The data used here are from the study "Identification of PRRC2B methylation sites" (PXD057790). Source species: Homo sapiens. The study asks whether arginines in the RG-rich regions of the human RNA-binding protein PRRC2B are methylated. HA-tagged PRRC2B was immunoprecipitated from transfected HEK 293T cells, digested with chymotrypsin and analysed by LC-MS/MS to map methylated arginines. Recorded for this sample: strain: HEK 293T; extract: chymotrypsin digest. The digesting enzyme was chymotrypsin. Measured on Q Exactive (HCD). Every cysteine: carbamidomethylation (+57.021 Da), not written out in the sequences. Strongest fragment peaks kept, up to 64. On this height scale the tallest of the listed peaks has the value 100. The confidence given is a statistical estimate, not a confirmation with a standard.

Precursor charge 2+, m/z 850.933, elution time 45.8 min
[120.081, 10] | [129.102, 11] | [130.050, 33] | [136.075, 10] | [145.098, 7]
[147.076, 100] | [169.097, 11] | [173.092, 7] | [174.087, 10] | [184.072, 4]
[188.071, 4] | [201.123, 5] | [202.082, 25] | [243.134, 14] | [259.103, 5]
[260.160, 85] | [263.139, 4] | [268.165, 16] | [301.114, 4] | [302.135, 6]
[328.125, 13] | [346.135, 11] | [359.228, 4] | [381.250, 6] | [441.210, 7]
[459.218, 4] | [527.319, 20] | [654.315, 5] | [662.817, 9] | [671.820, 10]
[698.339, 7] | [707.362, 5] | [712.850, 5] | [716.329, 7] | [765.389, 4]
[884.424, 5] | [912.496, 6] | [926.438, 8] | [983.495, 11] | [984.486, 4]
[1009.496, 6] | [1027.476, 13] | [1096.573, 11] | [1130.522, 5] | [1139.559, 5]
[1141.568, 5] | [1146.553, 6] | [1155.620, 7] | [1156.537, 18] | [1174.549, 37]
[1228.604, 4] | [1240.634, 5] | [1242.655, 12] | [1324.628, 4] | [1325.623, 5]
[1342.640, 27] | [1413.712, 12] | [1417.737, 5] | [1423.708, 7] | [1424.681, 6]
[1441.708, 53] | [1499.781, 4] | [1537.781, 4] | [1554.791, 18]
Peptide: NSGSLSSGVHTFPAVLQ - 99%
PTMs: none; Elemental formula: C74H117N21O25; Theoretical neutral mass: 1699.8529 Da; Matched intensity: 82%; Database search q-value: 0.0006; Neutral mass: 1699.851 Da; Termini: one end was not made by the enzyme; Order taken from the database: N1-S2, S7-V9, P13-A14
Labelled peaks:
120.08 → imm F
130.05 → y1-NH3
147.08 → y1
169.10 → int(PA)
174.09 → a2
184.07 → b2-H2O
201.12 → int(SL)
202.08 → b2
243.13 → y2-NH3
259.10 → b3
260.16 → y2
268.17 → int(PAV)
328.13 → b4-H2O
346.14 → b4
359.23 → y3
381.25 → int(PAVL)
441.21 → b5-H2O
459.22 → b5
527.32 → y5
662.82 → b14-H2O++
671.82 → b14++
712.85 → b15-NH3++
912.50 → y8
926.44 → b10
1027.48 → b11
1146.55 → a12
1155.62 → y11
1156.54 → b12-H2O
1174.55 → b12
1242.66 → y12
1324.63 → b14-H2O
1325.62 → b14-NH3
1342.64 → b14
1413.71 → a15
1423.71 → b15-H2O
1424.68 → b15-NH3
1441.71 → b15
1499.78 → y15
1537.78 → b16-NH3
1554.79 → b16